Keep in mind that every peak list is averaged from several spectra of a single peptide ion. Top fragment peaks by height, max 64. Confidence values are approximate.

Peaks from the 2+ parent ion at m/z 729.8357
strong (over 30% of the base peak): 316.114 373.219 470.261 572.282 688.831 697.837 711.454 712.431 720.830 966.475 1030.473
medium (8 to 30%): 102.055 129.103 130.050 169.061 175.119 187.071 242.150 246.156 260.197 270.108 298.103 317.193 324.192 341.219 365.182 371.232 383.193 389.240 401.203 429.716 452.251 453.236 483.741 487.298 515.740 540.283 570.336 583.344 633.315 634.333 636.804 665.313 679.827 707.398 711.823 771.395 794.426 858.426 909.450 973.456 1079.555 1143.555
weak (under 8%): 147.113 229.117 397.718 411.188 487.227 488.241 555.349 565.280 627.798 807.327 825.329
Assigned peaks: y1 at 175.119, y2 at 246.156, y3 at 317.193, y5 at 487.298, y6 at 634.333, y7 at 771.395, y8 at 858.426, y8^2 at 429.716, y9 at 973.456, y9^2 at 487.227, y10 at 1030.473, y10^2 at 515.740, y11 at 1143.555, y11^2 at 572.282, y12^2 at 636.804, y13^2 at 665.313, b2 at 187.071, b3 at 316.114, y6-CH4SO at 570.336, y7-CH4SO at 707.398, y8-CH4SO at 794.426, y8-CH4SO^2 at 397.718, y9-CH4SO at 909.450, y10-CH4SO at 966.475, y10-CH4SO^2 at 483.741, y11-CH4SO at 1079.555, y11-CH4SO^2 at 540.283, y12-H2O^2 at 627.798, y13-CH4SO^2 at 633.315, b2-H2O at 169.061, b3-H2O at 298.103, b4-H2O at 411.188, b8-H2O at 807.327, a1 at 102.055, parent-CH4SO^2 at 697.837, parent-H2O^2 at 720.830, int GLA at 242.150
Ranked matches:
1. EGEIGDSHM[Oxidation]GLAAR (0.99)
Mods: oxidation on M9
Explained intensity: 62%
Bond coverage: 12 of 13
Protein's organism: Escherichia coli

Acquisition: In terms of species, the sample is from Escherichia coli. Tandem mass spectra were obtained by HCD.